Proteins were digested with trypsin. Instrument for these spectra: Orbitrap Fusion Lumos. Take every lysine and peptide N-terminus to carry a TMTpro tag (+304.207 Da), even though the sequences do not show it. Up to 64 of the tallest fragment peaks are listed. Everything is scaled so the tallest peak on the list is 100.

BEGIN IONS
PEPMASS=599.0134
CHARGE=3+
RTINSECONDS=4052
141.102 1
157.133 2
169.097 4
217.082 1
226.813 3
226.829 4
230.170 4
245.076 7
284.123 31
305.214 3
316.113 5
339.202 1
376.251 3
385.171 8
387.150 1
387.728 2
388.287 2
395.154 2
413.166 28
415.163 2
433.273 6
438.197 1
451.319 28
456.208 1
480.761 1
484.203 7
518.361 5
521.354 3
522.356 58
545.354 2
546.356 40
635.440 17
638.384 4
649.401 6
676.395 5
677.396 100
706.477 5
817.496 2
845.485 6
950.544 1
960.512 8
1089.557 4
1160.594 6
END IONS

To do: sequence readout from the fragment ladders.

In neutral form, the 3+ precursor at m/z 599.0134 has a mass of 1794.018 Da.

y series | from C-terminus | start H2O + H+ (19.018):
y1 451.319: +432.301 = K(+304.21)
y2 522.356: +71.037 = A
y3 635.440: +113.084 = L/I
y4 706.477: +71.037 = A
y6 950.544: +244.067 = possibly D + E
Difference between MH+ and the last y ion: 844.48 = an open gap

b ladder, starting at 1.007 for a proton, read from the N-terminus:
b1 376.251: +375.244 = A with the terminal +304.21
b2 433.273: +57.022 = G
b3 546.356: +113.083 = L/I
b4 677.396: +131.040 = M
b6 845.485: +168.089 = possibly A + P
b7 960.512: +115.027 = D
b8 1089.557: +129.045 = E
b9 1160.594: +71.037 = A
Delta (MH+ - H2O - last b): 616.42 = an open gap

Partial sequence: AGLM[168.089 Da]DEALAK. Mass does not tell L from I, so L stands for either.

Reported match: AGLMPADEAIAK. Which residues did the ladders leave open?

PA weighs 168.090, for the gap of 168.089.
Whole peptide: calculated 1794.021 Da, measured 1794.018.

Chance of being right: 0.99
Annotated peaks: y1 at 451.319 | y2 at 522.356 | y3 at 635.440 | y4 at 706.477 | y6 at 950.544 | b1 at 376.251 | b2 at 433.273 | b3 at 546.356 | b4 at 677.396 | b6 at 845.485 | b7 at 960.512 | b8 at 1089.557 | b9 at 1160.594 | a3 at 518.361 | a4 at 649.401 | a6 at 817.496 | internal PA-CO at 141.102 | internal PA at 169.097 | internal DE-CO at 217.082 | internal DE at 245.076 | internal PAD at 284.123 | internal ADE at 316.113 | internal ADEA at 387.150 | internal PADE at 413.166 | internal MPAD at 415.163 | internal PADEA at 484.203 | cleaved tag at 305.214